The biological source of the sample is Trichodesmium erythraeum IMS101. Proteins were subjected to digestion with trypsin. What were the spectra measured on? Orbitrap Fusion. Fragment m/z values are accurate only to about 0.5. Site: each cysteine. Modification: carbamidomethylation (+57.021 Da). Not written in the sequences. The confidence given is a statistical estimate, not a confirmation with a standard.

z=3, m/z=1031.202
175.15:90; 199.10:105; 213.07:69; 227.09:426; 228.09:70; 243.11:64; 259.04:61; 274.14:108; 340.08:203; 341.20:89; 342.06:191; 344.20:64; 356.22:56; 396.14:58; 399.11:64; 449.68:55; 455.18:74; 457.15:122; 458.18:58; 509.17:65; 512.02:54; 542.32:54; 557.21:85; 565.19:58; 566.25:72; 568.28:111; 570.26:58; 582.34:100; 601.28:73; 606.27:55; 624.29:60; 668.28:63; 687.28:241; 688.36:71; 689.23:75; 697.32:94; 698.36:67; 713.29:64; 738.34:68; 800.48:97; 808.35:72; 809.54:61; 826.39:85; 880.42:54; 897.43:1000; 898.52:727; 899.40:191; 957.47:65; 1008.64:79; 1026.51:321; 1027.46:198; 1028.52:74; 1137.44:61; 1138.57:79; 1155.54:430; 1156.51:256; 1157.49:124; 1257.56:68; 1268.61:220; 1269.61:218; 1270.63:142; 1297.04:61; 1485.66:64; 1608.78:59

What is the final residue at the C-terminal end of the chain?
Arginine (R)

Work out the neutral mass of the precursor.
3090.584 Da, found by subtracting 1.00728 from the m/z and multiplying the difference by 3.

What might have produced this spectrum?
LLDDIQGAMEGLLDPELIEEPLGQVEVR, almost certain

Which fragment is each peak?
175.15 y1, 199.10 a2, 227.09 b2, 274.14 y2, 342.06 b3, 344.20 y6++, 457.15 b4, 542.32 a5, 570.26 b5, 687.28 y6, 688.36 y6 13C, 698.36 b6, 738.34 b7-NH3, 800.48 y7, 808.35 b8-H2O, 826.39 b8, 880.42 y8-NH3, 897.43 y8, 898.52 y8 13C, 957.47 b9, 1026.51 y9, 1027.46 y9 13C, 1138.57 y10-NH3, 1155.54 y10, 1156.51 y10 13C, 1268.61 y11, 1269.61 y11 13C

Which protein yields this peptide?
Translation initiation factor IF-2 (infB, Q10XM3), residues 943 to 970.

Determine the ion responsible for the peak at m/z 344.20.
The ion y6++ accounts for m/z 344.20: the last 6 residues (GQVEVR), charge 2+.